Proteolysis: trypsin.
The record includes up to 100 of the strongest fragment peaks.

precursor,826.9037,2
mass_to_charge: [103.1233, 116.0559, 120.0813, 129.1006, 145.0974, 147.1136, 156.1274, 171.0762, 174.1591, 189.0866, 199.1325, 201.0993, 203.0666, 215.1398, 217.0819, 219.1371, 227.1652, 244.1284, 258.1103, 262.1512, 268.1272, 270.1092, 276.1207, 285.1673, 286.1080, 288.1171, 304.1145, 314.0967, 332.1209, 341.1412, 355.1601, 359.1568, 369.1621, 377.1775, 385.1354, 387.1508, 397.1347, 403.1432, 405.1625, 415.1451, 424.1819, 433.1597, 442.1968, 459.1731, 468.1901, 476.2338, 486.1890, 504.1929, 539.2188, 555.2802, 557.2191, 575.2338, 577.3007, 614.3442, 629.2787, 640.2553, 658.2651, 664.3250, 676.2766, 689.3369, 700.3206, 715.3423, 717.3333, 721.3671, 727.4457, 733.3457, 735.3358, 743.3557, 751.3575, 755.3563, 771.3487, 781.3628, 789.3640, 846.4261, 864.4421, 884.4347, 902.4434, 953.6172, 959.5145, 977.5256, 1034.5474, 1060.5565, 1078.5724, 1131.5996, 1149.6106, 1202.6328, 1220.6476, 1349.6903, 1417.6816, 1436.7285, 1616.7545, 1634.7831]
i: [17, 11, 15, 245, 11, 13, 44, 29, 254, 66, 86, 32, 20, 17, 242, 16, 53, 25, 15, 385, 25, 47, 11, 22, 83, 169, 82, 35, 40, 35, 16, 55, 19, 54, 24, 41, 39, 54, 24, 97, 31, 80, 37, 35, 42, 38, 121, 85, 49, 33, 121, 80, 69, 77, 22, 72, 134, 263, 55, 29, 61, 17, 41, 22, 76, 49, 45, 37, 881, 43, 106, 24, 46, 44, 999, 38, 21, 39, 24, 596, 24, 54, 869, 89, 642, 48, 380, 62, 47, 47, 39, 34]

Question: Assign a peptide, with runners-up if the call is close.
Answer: TDSEAATLLSSTVDSR (prob. 99%)

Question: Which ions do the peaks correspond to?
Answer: y8+ 864.4421; y7+ 751.3575; y10+ 1078.5724; y11+ 1149.6106; y9+ 977.5256; y2+ 262.1512; y12+ 1220.6476; y6+ 664.3250; b2+ 217.0819; int(SEA) 288.1171; b7-H2O+ 658.2651; b6-H2O+ 557.2191; b8-H2O+ 771.3487; b4-H2O+ 415.1451; y11-H2O+ 1131.5996; b5+ 504.1929; b3+ 304.1145; b4+ 433.1597; b6+ 575.2338; a2+ 189.0866; y13+ 1349.6903; b7+ 676.2766; int(SEAA) 359.1568; int(DSEA) 403.1432; y3+ 377.1775; y10-H2O+ 1060.5565; y7-H2O+ 733.3457; y12-H2O+ 1202.6328; int(SEA-H2O) 270.1092; y14+ 1436.7285; b8+ 789.3640; y8-H2O+ 846.4261; b9-H2O+ 884.4347; int(AAT) 244.1284; y9-H2O+ 959.5145; a4+ 405.1625; b9+ 902.4434; int(DS) 203.0666; int(TL) 215.1398; a3+ 276.1207

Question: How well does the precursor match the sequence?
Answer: Against the calculated m/z of 826.9023, the error is +1.7 ppm.

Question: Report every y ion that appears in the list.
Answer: y2, y3, y6, y7, y8, y9, y10, y11, y12, y13 and y14.